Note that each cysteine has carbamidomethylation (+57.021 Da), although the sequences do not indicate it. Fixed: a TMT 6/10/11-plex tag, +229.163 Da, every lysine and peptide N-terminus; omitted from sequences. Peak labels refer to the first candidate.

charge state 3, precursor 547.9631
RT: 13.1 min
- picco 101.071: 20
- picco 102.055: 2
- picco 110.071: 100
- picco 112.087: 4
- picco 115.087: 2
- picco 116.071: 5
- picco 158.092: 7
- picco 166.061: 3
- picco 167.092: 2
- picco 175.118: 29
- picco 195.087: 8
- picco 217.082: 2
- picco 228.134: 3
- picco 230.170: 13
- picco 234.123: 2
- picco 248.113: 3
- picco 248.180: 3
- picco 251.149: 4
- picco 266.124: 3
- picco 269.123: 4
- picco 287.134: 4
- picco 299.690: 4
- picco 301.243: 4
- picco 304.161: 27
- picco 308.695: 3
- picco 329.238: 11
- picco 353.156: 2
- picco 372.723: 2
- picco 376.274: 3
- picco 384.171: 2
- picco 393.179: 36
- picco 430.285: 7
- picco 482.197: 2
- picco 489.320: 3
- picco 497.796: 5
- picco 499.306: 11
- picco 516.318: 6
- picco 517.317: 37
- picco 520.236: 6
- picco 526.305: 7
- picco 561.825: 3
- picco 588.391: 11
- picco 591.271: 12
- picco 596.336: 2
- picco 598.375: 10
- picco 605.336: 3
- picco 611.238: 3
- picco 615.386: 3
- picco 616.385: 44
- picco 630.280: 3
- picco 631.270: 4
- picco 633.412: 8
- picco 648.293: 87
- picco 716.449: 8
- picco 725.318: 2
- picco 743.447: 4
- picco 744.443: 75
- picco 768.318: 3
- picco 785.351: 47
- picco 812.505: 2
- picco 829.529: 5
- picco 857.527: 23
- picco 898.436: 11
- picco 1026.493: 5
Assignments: 175.118 -> y1 | 304.161 -> y2 | 520.236 -> y4 | 591.271 -> y5 | 648.293 -> y6 | 785.351 -> y7 | 393.179 -> y7²⁺ | 898.436 -> y8 | 1026.493 -> y9 | 329.238 -> b1 | 430.285 -> b2 | 517.317 -> b3 | 616.385 -> b4 | 744.443 -> b5 | 857.527 -> b6 | 497.796 -> b7²⁺ | 526.305 -> b8²⁺ | 561.825 -> b9²⁺ | 605.336 -> b10²⁺ | 158.092 -> y1-NH3 | 287.134 -> y2-NH3 | 630.280 -> y6-H2O | 631.270 -> y6-NH3 | 768.318 -> y7-NH3 | 384.171 -> y7-H2O²⁺ | 499.306 -> b3-H2O | 598.375 -> b4-H2O | 596.336 -> b10-H2O²⁺ | 301.243 -> a1 | 489.320 -> a3 | 588.391 -> a4 | 716.449 -> a5 | 829.529 -> a6 | 167.092 -> int HG-CO | 195.087 -> int HG | 217.082 -> int SE | 228.134 -> int VQ | 251.149 -> int IH | 266.124 -> int HGA | 353.156 -> int HGAS | 101.071 -> immonium Q | 102.055 -> immonium E | 110.071 -> immonium H | 112.087 -> immonium R-NH3 | 230.170 -> whole tag
Peptide call: VTSVQIHGASEER [confident]
Modified residues: only the fixed ones | Elemental formula: C66[13C]4H117N20[15N]O24 | Mass error: -0.6 ppm | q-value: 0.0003 | Precursor neutral mass: 1640.867 Da | Order not fixed by the main ion series: none

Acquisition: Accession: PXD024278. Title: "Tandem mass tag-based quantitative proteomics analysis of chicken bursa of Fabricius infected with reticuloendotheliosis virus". The origin of the sample is Gallus gallus. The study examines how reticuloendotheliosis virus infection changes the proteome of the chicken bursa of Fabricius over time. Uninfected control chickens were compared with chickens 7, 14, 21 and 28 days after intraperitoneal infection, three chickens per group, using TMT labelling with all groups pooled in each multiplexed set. Bursa ground in liquid nitrogen, TCA/acetone precipitation, SDS lysis, trypsin digestion, TMT labelling and pooling, high-pH reversed-phase fractionation into 6 fractions; nanoLC (EASY-nLC 1000) Q Exactive Plus DDA. Sample details: strain: specific-pathogen-free chicken; material: bursa of Fabricius; fraction: 8. The proteins had been digested by trypsin. Fragmentation was carried out by HCD, with Q Exactive Plus as the instrument.